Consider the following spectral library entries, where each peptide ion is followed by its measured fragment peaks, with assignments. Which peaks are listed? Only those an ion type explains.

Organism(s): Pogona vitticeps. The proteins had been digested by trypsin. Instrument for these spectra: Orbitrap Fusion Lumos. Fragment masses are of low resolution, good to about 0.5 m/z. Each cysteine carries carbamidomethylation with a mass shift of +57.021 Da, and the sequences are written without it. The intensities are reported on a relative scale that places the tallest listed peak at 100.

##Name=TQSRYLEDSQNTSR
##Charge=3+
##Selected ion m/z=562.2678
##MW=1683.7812
M/Z;INTENSITY (%);assignment
230.22;11;b2
363.27;10;y3
477.33;35;y4
488.48;14;b8-H2O++
497.33;12;b8++
540.85;10;b9++
556.71;26;p-H2O+++
605.37;21;y5
636.41;10;b5
692.41;24;y6
719.63;38;y12-H2O++
728.58;100;y12++
749.42;15;b6
792.60;17;y13++
807.41;28;y7
878.48;18;b7
936.43;15;y8
993.47;18;b8
1080.51;10;b9
//
Certainty: 99%